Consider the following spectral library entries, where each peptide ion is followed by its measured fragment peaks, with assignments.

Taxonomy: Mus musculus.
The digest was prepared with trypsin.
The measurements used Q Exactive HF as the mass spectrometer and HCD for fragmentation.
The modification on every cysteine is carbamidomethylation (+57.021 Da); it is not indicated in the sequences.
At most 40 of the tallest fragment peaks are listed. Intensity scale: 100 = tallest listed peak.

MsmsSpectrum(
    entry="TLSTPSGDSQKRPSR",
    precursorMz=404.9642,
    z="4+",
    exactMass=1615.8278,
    masses=np.array([101.071, 102.055, 110.072, 112.087, 115.087, 116.071, 127.087, 129.102, 130.087, 136.076, 143.082, 143.118, 147.112, 161.092, 175.119, 178.053, 187.144, 189.087, 213.626, 215.139, 251.102, 272.172, 329.193, 359.204, 377.191, 426.245, 429.749, 487.264, 499.336, 515.773, 523.905, 524.237, 537.324, 550.286, 550.781, 557.830, 559.288, 564.280, 599.300, 607.815]),
    heights=np.array([14, 6, 33, 5, 6, 18, 5, 32, 5, 10, 14, 6, 7, 18, 25, 5, 100, 12, 8, 17, 6, 11, 18, 5, 5, 8, 20, 6, 7, 26, 8, 16, 5, 5, 5, 8, 47, 7, 6, 47]),
    ion=["imm Q", "", "", "imm R-NH3", "", "", "", "", "", "", "", "", "", "int. ST-CO", "y1", "", "a2", "int. ST", "", "b2", "", "", "", "y3", "", "", "y7(2+)", "y8(2+)", "", "y9(2+)", "", "", "", "y10-H2O(2+)", "y10-NH3(2+)", "", "y10(2+)", "", "y11-NH3(2+)", "y11(2+)"]
)
Reliability: high